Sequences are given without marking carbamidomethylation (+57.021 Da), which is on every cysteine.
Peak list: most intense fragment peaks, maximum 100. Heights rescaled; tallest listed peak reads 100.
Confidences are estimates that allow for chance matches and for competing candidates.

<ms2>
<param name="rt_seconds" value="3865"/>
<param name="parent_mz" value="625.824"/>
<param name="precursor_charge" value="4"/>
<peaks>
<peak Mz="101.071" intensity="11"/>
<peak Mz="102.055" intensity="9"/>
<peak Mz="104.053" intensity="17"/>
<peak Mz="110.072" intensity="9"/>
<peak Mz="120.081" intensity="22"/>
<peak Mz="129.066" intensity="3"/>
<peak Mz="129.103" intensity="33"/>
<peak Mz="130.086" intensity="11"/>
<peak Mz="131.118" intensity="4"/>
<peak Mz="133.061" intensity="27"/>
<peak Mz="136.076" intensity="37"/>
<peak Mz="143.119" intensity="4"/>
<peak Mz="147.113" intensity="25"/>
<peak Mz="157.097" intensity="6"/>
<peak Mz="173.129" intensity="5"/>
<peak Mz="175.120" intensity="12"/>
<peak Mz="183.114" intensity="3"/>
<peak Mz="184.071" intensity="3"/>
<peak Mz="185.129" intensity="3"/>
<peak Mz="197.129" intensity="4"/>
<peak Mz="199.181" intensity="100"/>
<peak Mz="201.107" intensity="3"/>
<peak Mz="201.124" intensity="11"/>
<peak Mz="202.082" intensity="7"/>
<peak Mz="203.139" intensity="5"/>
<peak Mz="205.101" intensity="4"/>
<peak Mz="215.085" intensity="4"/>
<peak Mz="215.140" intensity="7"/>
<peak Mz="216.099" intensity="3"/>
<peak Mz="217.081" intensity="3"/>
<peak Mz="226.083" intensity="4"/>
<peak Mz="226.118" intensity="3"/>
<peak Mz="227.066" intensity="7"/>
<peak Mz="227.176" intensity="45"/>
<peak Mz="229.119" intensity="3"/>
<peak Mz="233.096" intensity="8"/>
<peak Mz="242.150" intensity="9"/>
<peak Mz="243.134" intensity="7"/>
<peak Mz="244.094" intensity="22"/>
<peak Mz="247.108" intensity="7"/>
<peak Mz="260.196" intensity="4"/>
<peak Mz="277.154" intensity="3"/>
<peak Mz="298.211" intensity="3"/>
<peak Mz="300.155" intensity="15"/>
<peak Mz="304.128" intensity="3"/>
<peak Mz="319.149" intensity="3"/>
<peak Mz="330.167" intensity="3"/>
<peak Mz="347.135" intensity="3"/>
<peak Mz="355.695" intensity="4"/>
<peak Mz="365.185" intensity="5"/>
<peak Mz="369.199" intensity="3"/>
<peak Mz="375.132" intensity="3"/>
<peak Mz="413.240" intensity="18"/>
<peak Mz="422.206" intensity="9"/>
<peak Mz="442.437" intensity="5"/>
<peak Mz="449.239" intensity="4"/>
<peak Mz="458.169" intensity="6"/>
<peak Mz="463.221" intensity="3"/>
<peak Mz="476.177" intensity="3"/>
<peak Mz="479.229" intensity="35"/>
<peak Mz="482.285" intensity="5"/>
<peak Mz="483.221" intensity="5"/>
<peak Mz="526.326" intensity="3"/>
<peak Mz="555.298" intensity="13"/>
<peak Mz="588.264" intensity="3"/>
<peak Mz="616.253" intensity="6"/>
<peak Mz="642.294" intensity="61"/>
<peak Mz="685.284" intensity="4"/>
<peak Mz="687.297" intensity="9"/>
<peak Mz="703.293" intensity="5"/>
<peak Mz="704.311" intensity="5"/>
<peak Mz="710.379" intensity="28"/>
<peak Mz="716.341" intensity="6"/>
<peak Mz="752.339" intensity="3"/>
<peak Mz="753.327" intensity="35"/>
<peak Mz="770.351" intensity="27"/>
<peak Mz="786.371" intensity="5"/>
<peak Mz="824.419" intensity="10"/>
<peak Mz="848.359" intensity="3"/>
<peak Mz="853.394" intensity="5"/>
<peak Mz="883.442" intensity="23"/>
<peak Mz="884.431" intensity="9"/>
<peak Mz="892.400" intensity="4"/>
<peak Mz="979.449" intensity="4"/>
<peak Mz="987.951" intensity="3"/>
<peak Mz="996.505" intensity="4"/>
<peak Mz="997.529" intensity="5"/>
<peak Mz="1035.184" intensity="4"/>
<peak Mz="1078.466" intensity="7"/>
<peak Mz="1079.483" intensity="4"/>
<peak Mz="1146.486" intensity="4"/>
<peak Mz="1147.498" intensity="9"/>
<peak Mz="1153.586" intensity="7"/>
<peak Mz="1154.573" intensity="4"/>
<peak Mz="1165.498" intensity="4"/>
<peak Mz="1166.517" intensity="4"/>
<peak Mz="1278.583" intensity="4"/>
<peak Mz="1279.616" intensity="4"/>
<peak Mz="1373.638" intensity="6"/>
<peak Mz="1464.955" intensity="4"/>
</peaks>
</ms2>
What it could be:
- IIADIYDKDAADSIIIQYGGSMK, 0.99
Theoretical neutral mass: 2499.2567 Da
Share of listed intensity explained: 59%
Backbone bonds with an ion: 13 of 22
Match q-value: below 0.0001
Observed mass: 2499.267 Da
Peak annotations:
mz,ion
101.071,Imm-Q
104.053,Imm-M
129.103,y1-H2O+
130.086,y1-NH3+
136.076,Imm-Y
147.113,y1+
173.129,internal SI-CO
183.114,internal SI-H2O
184.071,internal GGS-H2O
185.129,internal IA
199.181,a2+
201.124,internal SI
202.082,internal GGS
227.176,b2+
229.119,internal DI
242.150,internal IQ
277.154,internal IY
298.211,b3+
300.155,internal IAD
365.185,y3+
413.240,b4+
422.206,y4+
463.221,internal ADIY
479.229,y5+
526.326,b5+
555.298,y10++
642.294,y6+
752.339,y7-H2O+
753.327,y7-NH3+
770.351,y7+
883.442,y8+
979.449,y18-NH3++
996.505,y9+
1373.638,b13-H2O+
Probably co-isolated: DQMTMLSEINPMLGHR (3+), giving y1+ 175.120, b2+ 244.094, y3+ 369.199, b3+ 375.132, y4+ 482.285, y6+ 710.379, y7+ 824.419, y10+ 1153.586

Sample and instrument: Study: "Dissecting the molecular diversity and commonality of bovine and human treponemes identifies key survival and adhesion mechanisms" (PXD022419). Sample conditions: material: cell pellet. The digestion used trypsin. The instrument was Q Exactive.